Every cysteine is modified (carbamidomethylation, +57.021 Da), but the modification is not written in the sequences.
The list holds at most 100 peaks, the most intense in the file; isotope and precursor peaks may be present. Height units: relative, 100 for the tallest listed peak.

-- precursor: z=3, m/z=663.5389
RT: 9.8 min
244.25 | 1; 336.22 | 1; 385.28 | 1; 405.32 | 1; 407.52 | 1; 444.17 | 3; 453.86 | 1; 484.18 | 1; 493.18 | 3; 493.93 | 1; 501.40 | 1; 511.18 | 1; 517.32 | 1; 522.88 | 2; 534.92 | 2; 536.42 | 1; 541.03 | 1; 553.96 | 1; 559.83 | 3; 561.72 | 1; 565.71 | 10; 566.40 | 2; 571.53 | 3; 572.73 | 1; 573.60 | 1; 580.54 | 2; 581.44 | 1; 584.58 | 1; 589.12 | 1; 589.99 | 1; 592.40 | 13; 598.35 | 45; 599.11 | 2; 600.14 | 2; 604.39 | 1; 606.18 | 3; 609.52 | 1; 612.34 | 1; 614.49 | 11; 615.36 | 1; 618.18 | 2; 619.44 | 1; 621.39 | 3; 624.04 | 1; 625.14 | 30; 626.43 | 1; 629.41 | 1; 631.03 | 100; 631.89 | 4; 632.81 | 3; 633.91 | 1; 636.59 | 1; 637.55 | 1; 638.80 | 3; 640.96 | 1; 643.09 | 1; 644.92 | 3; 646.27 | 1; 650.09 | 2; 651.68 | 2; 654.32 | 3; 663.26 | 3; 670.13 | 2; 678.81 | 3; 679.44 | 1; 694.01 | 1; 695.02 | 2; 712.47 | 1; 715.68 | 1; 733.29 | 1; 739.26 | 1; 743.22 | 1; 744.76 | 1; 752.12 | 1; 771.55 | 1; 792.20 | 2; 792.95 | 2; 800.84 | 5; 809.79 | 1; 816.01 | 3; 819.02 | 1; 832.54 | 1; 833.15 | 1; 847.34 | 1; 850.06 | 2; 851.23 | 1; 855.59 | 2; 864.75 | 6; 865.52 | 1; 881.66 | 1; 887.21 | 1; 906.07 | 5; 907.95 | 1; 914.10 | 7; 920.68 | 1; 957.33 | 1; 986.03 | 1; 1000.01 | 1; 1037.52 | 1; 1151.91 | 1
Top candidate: KCDHES(+79.97)S(+79.97)PGT(+79.97)DEDKSG
Match confidence: 90%
Precursor mass error: +0.2 ppm
Share of listed intensity explained: 37%
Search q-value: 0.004
Measured neutral mass: 1987.595 Da
Stretches of unproven order: K1-S7, P8-D13, S15-G16
Peak identities: y9++ 493.18, b13++ 850.06, b14++ 914.10, y9-H3PO4++ 444.17, b10-H3PO4++ 621.39, b11-H3PO4++ 678.81, b13-H3PO4++ 800.84, b14-H3PO4++ 864.75, precursor-H3PO4+++ 631.03

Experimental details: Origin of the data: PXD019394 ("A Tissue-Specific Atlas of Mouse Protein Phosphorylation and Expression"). Organism: Mus musculus. Sample conditions: run type: fraction series; material: testis; extract: phosphopeptides, SCX-IMAC enrichment; fraction: 10. Proteins were subjected to digestion with trypsin. Fragmentation by CID; spectra measured on LTQ Orbitrap. Fragments were measured at unit resolution, so match them within 0.5 m/z.